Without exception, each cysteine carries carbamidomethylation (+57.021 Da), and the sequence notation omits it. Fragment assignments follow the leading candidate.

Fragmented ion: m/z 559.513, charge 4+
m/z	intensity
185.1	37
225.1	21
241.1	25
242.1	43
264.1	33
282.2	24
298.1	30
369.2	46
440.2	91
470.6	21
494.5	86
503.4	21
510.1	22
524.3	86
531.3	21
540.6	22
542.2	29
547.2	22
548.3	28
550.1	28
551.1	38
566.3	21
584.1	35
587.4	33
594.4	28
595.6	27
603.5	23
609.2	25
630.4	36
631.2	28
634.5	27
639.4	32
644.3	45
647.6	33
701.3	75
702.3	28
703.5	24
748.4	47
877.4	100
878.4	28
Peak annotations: 185.1 y1 +R(+10.01); 282.2 y2 +P; 369.2 y3 +S; 440.2 y4 +A; 587.4 y5 +F; 644.3 y6 +G; 701.3 y7 +G; 639.4 b10(2+); 531.3 b13(3+) +QEG; 264.1 y2-H2O; 566.3 b9-H2O(2+); 630.4 b10-H2O(2+); 702.3 y7 iso1
Plausible peptides:
* ENSK(+8.01)R(+10.01)EEEEQQEGGFASPR(+10.01): confident, 99%
Mods: a heavy SILAC label on K4, a heavy SILAC label on R5 and a heavy SILAC label on R19
Cleavages seen: 8 of 18
Protein: E3 ubiquitin-protein ligase UHRF1 (UHRF1, Q96T88)

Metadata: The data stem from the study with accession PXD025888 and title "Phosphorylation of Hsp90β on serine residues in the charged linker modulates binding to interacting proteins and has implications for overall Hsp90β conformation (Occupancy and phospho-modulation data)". The sample was obtained from Homo sapiens. Instrument for these spectra: Orbitrap Fusion. Expect fragment mass errors of up to 0.5 m/z.